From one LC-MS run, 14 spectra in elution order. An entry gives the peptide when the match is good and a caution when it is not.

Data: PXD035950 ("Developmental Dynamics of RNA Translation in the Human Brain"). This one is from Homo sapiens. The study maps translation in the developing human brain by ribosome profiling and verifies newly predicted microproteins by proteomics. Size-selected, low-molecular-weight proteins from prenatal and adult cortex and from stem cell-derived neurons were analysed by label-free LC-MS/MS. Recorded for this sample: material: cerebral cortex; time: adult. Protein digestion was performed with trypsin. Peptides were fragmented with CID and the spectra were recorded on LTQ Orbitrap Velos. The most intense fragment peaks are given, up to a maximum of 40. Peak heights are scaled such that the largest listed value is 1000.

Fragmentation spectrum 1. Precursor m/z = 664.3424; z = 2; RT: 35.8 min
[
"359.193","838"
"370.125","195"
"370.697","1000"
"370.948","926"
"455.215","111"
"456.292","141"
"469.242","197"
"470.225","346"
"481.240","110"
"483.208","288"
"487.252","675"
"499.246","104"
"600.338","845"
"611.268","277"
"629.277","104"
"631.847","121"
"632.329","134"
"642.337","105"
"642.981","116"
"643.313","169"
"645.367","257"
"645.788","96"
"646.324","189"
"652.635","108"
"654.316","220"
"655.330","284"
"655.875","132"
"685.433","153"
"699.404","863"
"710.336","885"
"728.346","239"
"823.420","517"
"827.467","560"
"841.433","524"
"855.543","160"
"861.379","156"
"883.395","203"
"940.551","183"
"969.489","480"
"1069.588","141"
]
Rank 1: EEELQVIQPDK
Confidence: near certain
Modifications: none | Monoisotopic mass: 1326.6667 Da
Interpreted peaks:
359.193,y3
370.125,b3-H2O
469.242,y4-H2O
470.225,y4-NH3
483.208,b4-H2O
487.252,y4
600.338,y5
611.268,b5-H2O
629.277,b5
655.330,precursor-H2O^2+
699.404,y6
710.336,b6-H2O
728.346,b6
823.420,b7-H2O
827.467,y7
841.433,b7
940.551,y8
969.489,b8
1069.588,y9

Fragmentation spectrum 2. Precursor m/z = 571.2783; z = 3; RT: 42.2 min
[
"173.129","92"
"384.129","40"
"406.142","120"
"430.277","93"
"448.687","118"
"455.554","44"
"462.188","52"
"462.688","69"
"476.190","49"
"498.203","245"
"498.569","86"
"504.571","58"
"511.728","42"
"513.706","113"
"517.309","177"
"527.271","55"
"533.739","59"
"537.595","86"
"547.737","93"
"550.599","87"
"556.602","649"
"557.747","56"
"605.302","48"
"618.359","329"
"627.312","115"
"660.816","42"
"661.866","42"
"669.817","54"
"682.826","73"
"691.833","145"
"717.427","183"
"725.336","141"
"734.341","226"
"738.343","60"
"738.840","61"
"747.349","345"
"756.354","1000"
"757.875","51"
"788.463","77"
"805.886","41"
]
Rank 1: TVEEAENIAVTSGVVR, carrying a calcium ion in place of two protons (+37.947 Da) at an undetermined site
Confidence: very likely
Protein: Gamma-synuclein (SNCG, O76070)
Interpreted peaks:
173.129,a2
430.277,y4
504.571,y14^3+
517.309,y5
537.595,y15^3+
618.359,y6
627.312,y12^2+
682.826,y13-H2O^2+
691.833,y13^2+
717.427,y7
747.349,y14-H2O^2+
756.354,y14^2+
788.463,y8
805.886,y15^2+

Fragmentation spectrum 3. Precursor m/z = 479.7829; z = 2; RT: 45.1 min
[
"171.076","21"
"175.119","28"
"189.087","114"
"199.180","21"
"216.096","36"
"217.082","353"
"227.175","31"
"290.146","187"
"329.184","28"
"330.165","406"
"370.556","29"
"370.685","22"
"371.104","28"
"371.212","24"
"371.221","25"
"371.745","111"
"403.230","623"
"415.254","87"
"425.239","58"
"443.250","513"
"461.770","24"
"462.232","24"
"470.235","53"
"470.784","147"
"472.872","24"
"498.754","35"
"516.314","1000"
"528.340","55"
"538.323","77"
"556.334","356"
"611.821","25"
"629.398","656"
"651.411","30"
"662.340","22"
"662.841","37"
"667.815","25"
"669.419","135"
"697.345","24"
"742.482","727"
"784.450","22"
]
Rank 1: SQ[Deamidated]LLILDR
Confidence: near certain
Modifications: deamidation on Q2 | Monoisotopic mass: 957.5495 Da
Interpreted peaks:
175.119,y1
189.087,a2
199.180,int(LL-CO)
217.082,b2
227.175,int(LL)
290.146,y2
330.165,b3
371.745,y6^2+
403.230,y3
415.254,a4
425.239,b4-H2O
443.250,b4
516.314,y4
528.340,a5
538.323,b5-H2O
556.334,b5
629.398,y5
651.411,b6-H2O
669.419,b6
742.482,y6
784.450,b7

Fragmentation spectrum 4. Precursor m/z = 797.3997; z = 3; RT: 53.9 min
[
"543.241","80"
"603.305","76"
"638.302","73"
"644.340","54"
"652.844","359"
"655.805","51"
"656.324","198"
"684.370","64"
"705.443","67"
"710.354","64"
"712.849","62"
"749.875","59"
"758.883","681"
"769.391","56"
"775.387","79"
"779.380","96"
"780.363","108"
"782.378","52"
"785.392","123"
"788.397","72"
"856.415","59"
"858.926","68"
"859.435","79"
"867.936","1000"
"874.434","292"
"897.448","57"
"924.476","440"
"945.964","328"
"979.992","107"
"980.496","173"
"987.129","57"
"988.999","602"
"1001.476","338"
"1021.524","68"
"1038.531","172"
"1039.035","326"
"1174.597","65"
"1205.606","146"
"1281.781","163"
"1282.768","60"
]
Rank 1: GGAEVQ[Deamidated]IFAPDVPQMHVIDHTK
Confidence: very likely
Modifications: deamidation on Q6 | Monoisotopic mass: 2389.1736 Da | Protein: Glutamine amidotransferase-like class 1 domain-containing protein 3, mitochondrial (GATD3, P0DPI2)
Interpreted peaks:
543.241,b6
603.305,y10^2+
652.844,y11^2+
656.324,b7
710.354,y12^2+
749.875,y13-H2O^2+
758.883,y13^2+
785.392,b8-H2O
856.415,b9-H2O
858.926,y15-H2O^2+
859.435,y15-H2O^2+ isotope
867.936,y15^2+
874.434,b9
924.476,y16^2+
945.964,b18^2+
979.992,y17-H2O^2+
980.496,y8
988.999,y17^2+
1038.531,y18^2+
1039.035,y18^2+ isotope
1205.606,y10

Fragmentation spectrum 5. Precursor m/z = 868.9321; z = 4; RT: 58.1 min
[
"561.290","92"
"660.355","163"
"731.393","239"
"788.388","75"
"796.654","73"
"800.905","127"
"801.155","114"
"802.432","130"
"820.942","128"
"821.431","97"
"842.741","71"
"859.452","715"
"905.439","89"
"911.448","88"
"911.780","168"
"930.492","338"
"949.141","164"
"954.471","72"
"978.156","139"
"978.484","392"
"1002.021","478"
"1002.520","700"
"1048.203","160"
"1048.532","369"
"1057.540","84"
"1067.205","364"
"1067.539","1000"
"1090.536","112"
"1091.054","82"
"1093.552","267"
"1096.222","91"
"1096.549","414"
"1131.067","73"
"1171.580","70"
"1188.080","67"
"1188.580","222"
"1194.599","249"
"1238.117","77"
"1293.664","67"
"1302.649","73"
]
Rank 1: WSGPLSLQEVDEQPQ[Deamidated]HPLHVTYAGAAVDELGK
Confidence: toss-up
Other candidates: WSGPLSLQEVDEQ[Deamidated]PQHPLHVTYAGAAVDELGK, toss-up
The fragments leave the site open.
Protein: Phosphatidylethanolamine-binding protein 1 (PEBP1, P30086)
Interpreted peaks under the best match:
561.290,y5
660.355,y6
731.393,y7
802.432,y8
820.942,y16^2+
859.452,y9
911.448,y25^3+
911.780,y25^3+ isotope
930.492,y10
949.141,y26^3+
978.156,y27^3+
978.484,y27^3+ isotope
1002.520,y19^2+
1048.203,y29^3+
1048.532,y29^3+ isotope
1057.540,y20-H2O^2+
1067.205,y30^3+
1067.539,y30^3+ isotope
1090.536,b19^2+
1093.552,y11
1096.222,y31^3+
1131.067,y21^2+
1188.580,y22^2+
1194.599,y12
1238.117,y23^2+
1293.664,y13
1302.649,y24^2+

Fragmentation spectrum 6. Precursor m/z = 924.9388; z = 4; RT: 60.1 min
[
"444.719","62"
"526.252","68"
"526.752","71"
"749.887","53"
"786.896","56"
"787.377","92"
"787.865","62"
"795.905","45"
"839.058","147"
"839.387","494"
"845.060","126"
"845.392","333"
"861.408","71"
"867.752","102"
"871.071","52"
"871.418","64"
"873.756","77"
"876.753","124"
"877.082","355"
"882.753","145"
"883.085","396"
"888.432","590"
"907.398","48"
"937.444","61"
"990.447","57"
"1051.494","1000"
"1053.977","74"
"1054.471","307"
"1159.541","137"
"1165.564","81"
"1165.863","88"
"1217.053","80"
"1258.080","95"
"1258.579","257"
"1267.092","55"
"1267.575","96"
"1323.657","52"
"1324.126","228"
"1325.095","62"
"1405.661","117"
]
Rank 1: no confident match

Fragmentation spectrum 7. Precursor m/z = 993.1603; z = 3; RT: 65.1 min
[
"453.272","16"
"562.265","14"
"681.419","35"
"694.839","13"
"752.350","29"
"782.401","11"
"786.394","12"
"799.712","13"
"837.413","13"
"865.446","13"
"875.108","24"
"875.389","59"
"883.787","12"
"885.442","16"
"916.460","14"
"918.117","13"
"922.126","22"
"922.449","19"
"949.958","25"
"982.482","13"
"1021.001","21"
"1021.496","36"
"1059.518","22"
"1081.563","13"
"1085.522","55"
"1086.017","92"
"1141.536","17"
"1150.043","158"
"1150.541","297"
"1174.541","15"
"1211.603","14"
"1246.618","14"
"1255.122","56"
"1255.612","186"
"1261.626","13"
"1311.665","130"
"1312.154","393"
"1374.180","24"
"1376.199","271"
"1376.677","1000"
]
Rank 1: VDDKVNFHFILFNNVDGHLYELDGR via the M+1 peak
Confidence: toss-up
Interpreted peaks:
752.350,y6
786.394,b13-H2O^2+
865.446,y7
1059.518,y9
1085.522,b9-NH3
1174.541,y10
1255.612,y11-H2O
1311.665,b11-NH3

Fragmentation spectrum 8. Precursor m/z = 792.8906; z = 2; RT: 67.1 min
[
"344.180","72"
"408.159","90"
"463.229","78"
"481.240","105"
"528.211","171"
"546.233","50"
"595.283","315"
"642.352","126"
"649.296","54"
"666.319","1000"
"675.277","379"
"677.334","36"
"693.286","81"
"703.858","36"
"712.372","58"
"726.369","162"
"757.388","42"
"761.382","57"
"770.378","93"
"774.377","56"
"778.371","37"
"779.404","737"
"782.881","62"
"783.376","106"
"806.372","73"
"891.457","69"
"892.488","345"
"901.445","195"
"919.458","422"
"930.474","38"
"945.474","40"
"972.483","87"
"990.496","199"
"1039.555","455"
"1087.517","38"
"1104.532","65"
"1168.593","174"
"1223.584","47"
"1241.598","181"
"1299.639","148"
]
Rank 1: EGVMEFLLANHPLD
Confidence: near certain
Modifications: none | Monoisotopic mass: 1583.7654 Da | Protein: NADH-ubiquinone oxidoreductase 75 kDa subunit, mitochondrial (NDUFS1, P28331)
Interpreted peaks:
344.180,y3
408.159,int(MEF)
463.229,y4-H2O
481.240,y4
528.211,b5-H2O
595.283,y5
649.296,y6-NH3
666.319,y6
675.277,b6-H2O
693.286,b6
726.369,b13^2+
779.404,y7
806.372,b7
891.457,a8
892.488,y8
901.445,b8-H2O
919.458,b8
972.483,b9-H2O
990.496,b9
1039.555,y9
1087.517,b10-NH3
1104.532,b10
1168.593,y10
1223.584,b11-H2O
1241.598,b11
1299.639,y11

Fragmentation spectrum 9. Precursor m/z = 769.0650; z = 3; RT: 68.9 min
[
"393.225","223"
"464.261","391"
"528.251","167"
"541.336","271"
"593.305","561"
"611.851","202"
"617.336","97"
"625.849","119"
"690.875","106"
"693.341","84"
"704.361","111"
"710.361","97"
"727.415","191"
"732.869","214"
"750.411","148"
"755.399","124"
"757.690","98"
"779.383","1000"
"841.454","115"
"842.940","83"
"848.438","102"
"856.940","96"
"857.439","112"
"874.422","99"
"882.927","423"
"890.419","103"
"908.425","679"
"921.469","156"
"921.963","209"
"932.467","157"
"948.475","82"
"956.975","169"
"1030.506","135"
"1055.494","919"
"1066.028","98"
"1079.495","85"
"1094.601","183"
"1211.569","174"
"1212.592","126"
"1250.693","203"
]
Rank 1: AKQ[Deamidated]IVWNGPVGVFEWEAFAR
Confidence: very likely
Modifications: deamidation on Q3 | Monoisotopic mass: 2304.1691 Da | Protein: Phosphoglycerate kinase 1 (PGK1, P00558)
Interpreted peaks:
393.225,y3
464.261,y4
528.251,y8^2+
541.336,b5
593.305,y5
617.336,b12-NH3^2+
625.849,b12^2+
690.875,b13-NH3^2+
704.361,y12^2+
727.415,b6
732.869,y13^2+
755.399,b14-NH3^2+
779.383,y6
841.454,b7
848.438,b15-NH3^2+
856.940,b15^2+
857.439,b15^2+ isotope
874.422,y15-NH3^2+
882.927,y15^2+
890.419,y7-H2O
908.425,y7
921.469,b16^2+
921.963,b16^2+ isotope
932.467,y16^2+
948.475,b17-NH3^2+
956.975,b17^2+
1030.506,b18^2+
1055.494,y8
1066.028,b19^2+
1094.601,b10
1211.569,y10
1250.693,b12

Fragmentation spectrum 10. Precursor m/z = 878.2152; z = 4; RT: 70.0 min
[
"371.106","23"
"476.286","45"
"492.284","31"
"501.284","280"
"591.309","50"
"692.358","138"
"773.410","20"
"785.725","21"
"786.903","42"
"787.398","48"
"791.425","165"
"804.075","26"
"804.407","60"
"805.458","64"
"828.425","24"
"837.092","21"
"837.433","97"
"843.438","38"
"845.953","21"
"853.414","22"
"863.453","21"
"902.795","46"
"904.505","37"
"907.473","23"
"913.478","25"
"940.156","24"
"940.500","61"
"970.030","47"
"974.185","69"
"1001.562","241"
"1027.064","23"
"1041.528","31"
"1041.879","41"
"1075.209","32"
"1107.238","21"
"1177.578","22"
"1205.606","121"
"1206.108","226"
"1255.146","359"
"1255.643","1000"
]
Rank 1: LIQHAQ[Deamidated]IPPEDSEIITNMAHLGVPIVTDSTLR
Confidence: likely
Other candidates: LIQ[Deamidated]HAQIPPEDSEIITNMAHLGVPIVTDSTLR, long shot
The fragments leave the site open.
Protein: Syntaxin-binding protein 1 (STXBP1, P61764)
Interpreted peaks under the best match:
476.286,y4
492.284,b4
501.284,y9^2+
591.309,y5
692.358,y6
773.410,y7-H2O
786.903,b14^2+
787.398,b14^2+ isotope
791.425,y7
804.075,b22^3+
804.407,b22^3+ isotope
805.458,b7
837.092,b23^3+
843.438,b15^2+
904.505,y8
940.156,b26^3+
1001.562,y9
1205.606,b22^2+
1206.108,b22^2+ isotope
1255.146,b23^2+
1255.643,b23^2+ isotope

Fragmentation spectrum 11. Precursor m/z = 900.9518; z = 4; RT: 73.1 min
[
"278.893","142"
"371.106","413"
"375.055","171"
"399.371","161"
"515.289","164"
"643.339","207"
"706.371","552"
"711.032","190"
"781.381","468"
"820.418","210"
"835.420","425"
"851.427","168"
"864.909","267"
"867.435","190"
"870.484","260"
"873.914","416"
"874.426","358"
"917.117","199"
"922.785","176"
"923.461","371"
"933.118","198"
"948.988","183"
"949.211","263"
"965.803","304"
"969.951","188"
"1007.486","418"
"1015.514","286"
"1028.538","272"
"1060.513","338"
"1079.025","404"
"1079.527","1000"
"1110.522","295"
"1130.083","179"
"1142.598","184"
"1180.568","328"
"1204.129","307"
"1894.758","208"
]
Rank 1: VKVEN[Deamidated]HYDFQDIASVVALTQTYATAEPFIDSK
Confidence: toss-up
Other candidates: VKVENHYDFQ[Deamidated]DIASVVALTQTYATAEPFIDSK, long shot
The fragments leave the site open.
Interpreted peaks under the best match:
706.371,y6
711.032,b19^3+
835.420,y7
864.909,b15-H2O^2+
873.914,b15^2+
922.785,b25^3+
923.461,b16^2+
965.803,b26^3+
1007.486,y9
1015.514,b18^2+
1060.513,y10-H2O
1130.083,b20^2+

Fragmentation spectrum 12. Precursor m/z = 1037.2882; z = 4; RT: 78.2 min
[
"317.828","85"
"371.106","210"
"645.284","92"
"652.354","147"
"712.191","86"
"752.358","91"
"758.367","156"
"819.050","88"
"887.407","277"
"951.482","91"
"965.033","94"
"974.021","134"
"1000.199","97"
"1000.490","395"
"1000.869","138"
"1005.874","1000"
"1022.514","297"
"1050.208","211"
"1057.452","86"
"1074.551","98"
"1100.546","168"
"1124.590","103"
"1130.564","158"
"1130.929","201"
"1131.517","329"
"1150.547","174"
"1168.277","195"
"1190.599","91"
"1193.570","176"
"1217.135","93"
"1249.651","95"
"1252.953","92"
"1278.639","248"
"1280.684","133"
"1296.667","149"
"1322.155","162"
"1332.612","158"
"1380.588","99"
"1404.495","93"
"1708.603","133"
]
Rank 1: AVDHINSTIAPALISSGLSVVEQEKLDNLMLELD[Dehydrated]GTENK
Confidence: long shot
Other candidates: AVDHINSTIAPALISSGLSVVEQEKLDNLMLELDGTE[Dehydrated]NK, long shot
The fragments leave the site open.
Interpreted peaks under the best match:
645.284,y6
652.354,b13^2+
758.367,y7
887.407,y8
951.482,b9
965.033,b20-H2O^2+
974.021,b20^2+
1000.490,y9
1005.874,b29^3+
1022.514,b10
1100.546,y19^2+
1131.517,y10
1190.599,b12
1278.639,y23^2+
1280.684,b25^2+
1322.155,y24^2+

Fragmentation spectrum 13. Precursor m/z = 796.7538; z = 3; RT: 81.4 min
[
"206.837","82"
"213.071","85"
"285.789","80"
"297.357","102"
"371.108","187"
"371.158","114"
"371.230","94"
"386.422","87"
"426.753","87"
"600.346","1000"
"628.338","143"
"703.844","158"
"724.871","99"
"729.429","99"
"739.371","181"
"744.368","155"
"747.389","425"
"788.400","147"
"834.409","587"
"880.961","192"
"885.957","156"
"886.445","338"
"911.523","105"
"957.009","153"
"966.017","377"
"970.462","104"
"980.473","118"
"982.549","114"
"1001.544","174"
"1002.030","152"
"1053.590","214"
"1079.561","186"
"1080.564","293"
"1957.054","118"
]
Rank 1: DLSAAGIGLLAAATQ[Deamidated]SLSM[Oxidation]PASLGR
Confidence: very likely
Modifications: deamidation on Q15 and oxidation on M19 | Monoisotopic mass: 2387.2366 Da | Protein: Matrin-3 (MATR3, P43243)
Interpreted peaks:
600.346,y6
628.338,b7
703.844,y14^2+
739.371,y15^2+
747.389,y7
834.409,y8
880.961,y18^2+
911.523,b10
957.009,y20-H2O^2+
966.017,y20^2+
982.549,b11
1001.544,y21^2+
1053.590,b12
1080.564,y23^2+

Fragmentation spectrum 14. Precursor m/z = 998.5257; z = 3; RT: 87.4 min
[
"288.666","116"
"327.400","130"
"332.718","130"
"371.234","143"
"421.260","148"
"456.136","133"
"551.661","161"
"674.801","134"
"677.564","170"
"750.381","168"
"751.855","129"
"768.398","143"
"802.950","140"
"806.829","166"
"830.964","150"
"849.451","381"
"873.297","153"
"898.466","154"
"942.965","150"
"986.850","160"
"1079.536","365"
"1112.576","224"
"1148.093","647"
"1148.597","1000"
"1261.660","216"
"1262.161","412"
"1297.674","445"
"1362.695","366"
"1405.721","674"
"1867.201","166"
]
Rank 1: LASQAN[Deamidated]IAQVLAELKEYATEVDVDFVR
Confidence: likely
Other candidates: LASQANIAQ[Deamidated]VLAELKEYATEVDVDFVR, long shot
The fragments leave the site open.
Interpreted peaks under the best match:
421.260,y3
750.381,y6
849.451,y7
898.466,b9
1079.536,y9
1112.576,y19^2+
1148.093,y20^2+
1148.597,y20^2+ isotope
1262.161,y22^2+
1297.674,y23^2+